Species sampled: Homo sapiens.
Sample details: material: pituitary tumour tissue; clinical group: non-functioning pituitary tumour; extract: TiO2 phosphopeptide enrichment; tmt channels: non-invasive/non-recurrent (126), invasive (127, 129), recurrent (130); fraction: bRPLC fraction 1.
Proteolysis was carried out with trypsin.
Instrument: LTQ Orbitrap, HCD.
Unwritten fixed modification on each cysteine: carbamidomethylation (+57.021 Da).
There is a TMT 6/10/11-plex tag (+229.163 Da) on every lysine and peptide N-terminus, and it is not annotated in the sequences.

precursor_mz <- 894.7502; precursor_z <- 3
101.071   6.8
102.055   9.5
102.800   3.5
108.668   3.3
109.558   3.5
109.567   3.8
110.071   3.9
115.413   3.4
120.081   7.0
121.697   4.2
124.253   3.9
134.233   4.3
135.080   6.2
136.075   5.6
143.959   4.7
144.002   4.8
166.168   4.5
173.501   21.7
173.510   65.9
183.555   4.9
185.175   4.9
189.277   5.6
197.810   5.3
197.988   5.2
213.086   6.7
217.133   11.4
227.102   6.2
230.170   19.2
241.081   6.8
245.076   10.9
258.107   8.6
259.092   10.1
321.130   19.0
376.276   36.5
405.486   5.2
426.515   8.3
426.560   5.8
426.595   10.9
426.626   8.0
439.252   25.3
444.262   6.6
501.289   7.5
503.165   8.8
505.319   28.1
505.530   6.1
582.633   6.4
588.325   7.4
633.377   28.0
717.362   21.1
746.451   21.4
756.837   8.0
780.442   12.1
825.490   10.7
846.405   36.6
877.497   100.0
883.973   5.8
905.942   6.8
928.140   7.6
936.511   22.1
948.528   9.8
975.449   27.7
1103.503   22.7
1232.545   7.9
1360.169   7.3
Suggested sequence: DVGSEEEQEEEDEAPFQEK (confidence 0.99)
Calculated mass: 2681.2234 Da | Backbone bonds with an ion: 14 of 18 | Residues whose order the peaks leave open: D1-V2, E10-E13
Matched peaks: 101.07 (imm. Q) | 102.06 (imm. E) | 120.08 (imm. F) | 230.17 (tag ion) | 241.08 (internal-EE-18) | 245.08 (internal-ED) | 258.11 (internal-EQ) | 259.09 (internal-EE) | 376.28 (y1) | 439.25 (y5^2) | 444.26 (b2) | 501.29 (b3) | 503.17 (internal-EEED) | 505.32 (y2) | 588.33 (b4) | 633.38 (y3) | 717.36 (b5) | 780.44 (y4) | 846.41 (b6) | 877.50 (y5) | 948.53 (y6) | 975.45 (b7) | 1103.50 (b8) | 1232.55 (b9)